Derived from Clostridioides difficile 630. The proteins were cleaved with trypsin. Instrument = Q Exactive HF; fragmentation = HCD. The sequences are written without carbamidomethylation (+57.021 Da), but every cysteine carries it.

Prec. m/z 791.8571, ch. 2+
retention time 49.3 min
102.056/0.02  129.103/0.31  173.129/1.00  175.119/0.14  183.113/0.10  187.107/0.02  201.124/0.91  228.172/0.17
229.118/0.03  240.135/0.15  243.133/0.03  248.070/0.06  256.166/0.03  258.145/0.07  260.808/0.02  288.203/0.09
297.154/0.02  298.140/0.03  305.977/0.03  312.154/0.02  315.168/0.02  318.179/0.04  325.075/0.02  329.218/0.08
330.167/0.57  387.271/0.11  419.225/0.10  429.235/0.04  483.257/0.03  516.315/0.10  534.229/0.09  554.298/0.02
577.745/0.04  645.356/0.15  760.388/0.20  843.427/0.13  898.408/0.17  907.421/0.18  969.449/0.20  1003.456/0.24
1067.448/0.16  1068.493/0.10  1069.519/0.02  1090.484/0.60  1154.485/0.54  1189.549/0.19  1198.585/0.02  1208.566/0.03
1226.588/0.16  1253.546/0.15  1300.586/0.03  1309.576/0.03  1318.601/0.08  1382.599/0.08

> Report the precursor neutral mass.
1581.700 Da, calculated as (m/z − 1.00728) × 2.

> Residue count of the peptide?
13 amino acid residues.

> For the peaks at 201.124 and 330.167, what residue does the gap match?
Observed 129.043, residue mass 129.043, matched to glutamate (E).

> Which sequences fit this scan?
- SLEVSCM[+15.9949]DEEVIR, 0.99

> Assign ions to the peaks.
175.119	y1
288.203	y2
387.271	y3
516.315	y4
645.356	y5
760.388	y6
907.421	y7
1067.448	y8
534.229	y8++
1154.485	y9
577.745	y9++
1253.546	y10
1382.599	y11
201.124	b2
330.167	b3
429.235	b4
843.427	y7-CH4SO
1003.456	y8-CH4SO
1090.484	y9-CH4SO
1189.549	y10-CH4SO
1318.601	y11-CH4SO
183.113	b2-H2O
312.154	b3-H2O
173.129	a2
187.107	internal-VS
229.118	internal-EV
243.133	internal-LE
248.070	internal-SC
102.056	Imm-E
Likely interfering peptide: ISGVGTVAGCYVTNGK (2+), giving b3 258.145, y3 318.179, y4 419.225, y8 898.408, y9 969.449, y12 1226.588